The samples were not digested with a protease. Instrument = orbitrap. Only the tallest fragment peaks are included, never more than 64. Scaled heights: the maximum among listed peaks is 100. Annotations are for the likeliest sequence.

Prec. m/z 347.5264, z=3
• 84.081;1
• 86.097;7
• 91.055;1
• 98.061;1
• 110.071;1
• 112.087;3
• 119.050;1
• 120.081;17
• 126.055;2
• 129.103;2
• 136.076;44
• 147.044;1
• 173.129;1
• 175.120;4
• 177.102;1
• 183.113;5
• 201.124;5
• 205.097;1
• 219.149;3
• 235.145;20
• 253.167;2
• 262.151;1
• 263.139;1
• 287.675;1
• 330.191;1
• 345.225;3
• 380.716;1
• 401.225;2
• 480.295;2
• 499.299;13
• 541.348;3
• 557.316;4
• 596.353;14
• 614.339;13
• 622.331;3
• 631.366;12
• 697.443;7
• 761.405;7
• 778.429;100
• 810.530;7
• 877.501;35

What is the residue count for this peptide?
Its length is 9 residues.

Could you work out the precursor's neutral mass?
1039.557 Da; that is (m/z − 1.00728) times 3.

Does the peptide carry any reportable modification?
No modification to report.

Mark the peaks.
y1 +R (175.120), y2 +S (262.151), y5++ +GVR (287.675), y6 +G (631.366), y7 +F (778.429), y8 +V (877.501), b2 +YV (263.139), y3-NH3 (401.225), y5-NH3 (557.316), y6-NH3 (614.339), y7-H2O++ (380.716), b7-H2O (761.405), a2 (235.145), int FG-CO (177.102), int FG (205.097), immonium R-NH3 (112.087), immonium F (120.081), immonium Y (136.076)

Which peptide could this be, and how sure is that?
YVFGGVRSR - 0.99
Likely co-fragmented peptide: EVLRPVVAR/3 at m/z 346.89, with y3 (345.225), y5 (541.348), y6 (697.443), y7 (810.530)